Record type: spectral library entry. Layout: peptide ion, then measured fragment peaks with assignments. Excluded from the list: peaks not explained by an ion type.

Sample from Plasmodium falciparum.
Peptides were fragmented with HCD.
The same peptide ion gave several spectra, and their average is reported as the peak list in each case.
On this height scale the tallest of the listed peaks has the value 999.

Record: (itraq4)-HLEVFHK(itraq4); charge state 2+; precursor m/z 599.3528
145.109,210 [whole tag]
282.168,88 [b1]
291.215,999 [y1]
410.264,144 [y2-18]
428.274,916 [y2]
450.259,325 [y6-17^2+]
524.295,527 [b3]
575.343,826 [y3]
590.349,129 [precursor-18^2+]
595.368,112 [a4]
623.364,442 [b4]
674.411,528 [y4]
770.430,149 [b5]
785.441,115 [y5-18]
803.454,484 [y5]
907.491,66 [b6]
916.538,622 [y6]
Reliability: 99%

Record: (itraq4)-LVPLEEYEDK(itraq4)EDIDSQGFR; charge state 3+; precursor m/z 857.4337
136.076,249 [Imm-Y]
145.109,536 [whole tag]
158.093,59 [y1-17]
175.119,155 [y1]
183.150,197 [int PL-28]
211.145,151 [int PL]
215.139,53 [int LE-28]
216.098,50 [int SQ]
230.198,177 [a1]
241.082,48 [int EE-18]
243.134,65 [int LE]
258.194,471 [b1]
259.093,49 [int EE]
329.267,58 [a2]
340.187,100 [int PLE]
357.262,180 [b2]
362.183,36 [y3-17]
379.210,63 [y3]
402.247,73 [int K(itraq4)E]
469.231,114 [int PLEE]
517.274,78 [int EDK(itraq4)]
567.400,46 [b4]
577.274,28 [y5-17]
594.301,999 [y5]
632.297,68 [int DK(itraq4)ED]
669.844,456 [y10^2+]
709.328,125 [y6]
727.355,76 [y11^2+]
822.413,295 [y7]
873.410,110 [y13^2+]
937.438,127 [y8]
993.447,40 [y15-18^2+]
1002.453,92 [y15^2+]
1066.481,55 [y9]
1099.014,51 [y17-17^2+]
1107.522,422 [y17^2+]
Reliability: 99%

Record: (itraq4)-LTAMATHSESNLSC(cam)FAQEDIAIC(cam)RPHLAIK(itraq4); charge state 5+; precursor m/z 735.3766
110.071,74 [Imm-H]
145.108,103 [whole tag]
183.113,36 [int LS-18]
201.123,74 [int LS]
217.082,31 [int SE]
235.119,50 [int PH]
291.215,587 [y1]
379.143,50 [int C(cam)FA]
404.299,302 [y2]
430.279,129 [b3]
435.734,77 [b7^2+]
470.245,60 [b8-18^2+]
475.336,283 [y3]
479.251,105 [b8^2+]
534.767,147 [b9-18^2+]
543.772,219 [b9^2+]
561.320,186 [b4]
569.835,268 [y8^2+]
578.284,159 [b10-18^2+]
587.289,174 [b10^2+]
588.420,138 [y4]
626.378,418 [y9^2+]
632.357,181 [b5]
635.305,560 [b11-18^2+]
644.309,999 [b11^2+]
661.896,877 [y10^2+]
691.847,86 [b12-18^2+]
700.852,460 [b12^2+]
715.392,117 [b6-18]
718.439,409 [y11^2+]
733.404,113 [b6]
744.368,149 [b13^2+]
775.952,413 [y12^2+]
815.377,133 [b14-18^2+]
822.532,150 [y6]
824.382,60 [b14^2+]
831.469,77 [y13-18^2+]
840.473,421 [y13^2+]
895.991,201 [y14-17^2+]
904.501,195 [y14^2+]
940.021,141 [y15^2+]
Reliability: 99%

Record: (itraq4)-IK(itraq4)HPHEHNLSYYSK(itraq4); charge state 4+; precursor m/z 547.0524
110.072,237 [Imm-H]
136.076,941 [Imm-Y]
145.108,182 [whole tag]
235.120,111 [int HP]
291.216,449 [y1]
334.229,79 [b3^2+]
378.248,941 [y2]
389.893,189 [b7^3+]
427.907,999 [b8^3+]
451.287,77 [b5^2+]
465.601,125 [b9^3+]
465.935,160 [b9^3+ isotope]
494.613,211 [b10^3+]
515.805,210 [b6^2+]
523.303,84 [y3-18]
530.390,86 [b2]
541.311,693 [y3]
584.336,280 [b7^2+]
641.357,533 [b8^2+]
667.451,183 [b3]
697.902,101 [b9^2+]
698.404,132 [b9^2+ isotope]
704.374,387 [y4]
732.410,555 [b10-18^2+]
741.419,89 [b10^2+]
791.406,348 [y5]
813.940,92 [b11-18^2+]
1030.609,97 [b6]
Reliability: 99%

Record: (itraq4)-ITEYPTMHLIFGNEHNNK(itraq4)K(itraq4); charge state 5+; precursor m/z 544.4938
110.071,999 [Imm-H]
136.076,516 [Imm-Y]
145.108,141 [whole tag]
223.156,229 [int HL-28]
251.150,219 [int HL]
269.107,217 [int MH]
291.216,248 [y1]
310.194,116 [y5^3+]
339.231,112 [y3^2+]
359.241,111 [b2]
396.254,417 [y4^2+]
459.250,150 [y9^3+]
459.585,203 [y9^3+ isotope]
464.780,427 [y5^2+]
488.285,676 [b3]
540.889,114 [precursor-18^5+]
541.089,92 [precursor-17^5+]
559.276,538 [b8^2+]
580.326,167 [y12^3+]
586.323,124 [y7^2+]
606.331,132 [y8-17^2+]
614.838,459 [y8^2+]
615.822,279 [b9^2+]
623.352,175 [a4]
651.346,626 [b4]
672.365,148 [b10^2+]
688.372,787 [y9^2+]
690.042,118 [y15^3+]
735.902,109 [y10-18^2+]
744.392,96 [y16^3+]
744.914,453 [y10^2+]
801.455,302 [y11^2+]
831.441,128 [b13^2+]
849.450,200 [b6]
Reliability: 99%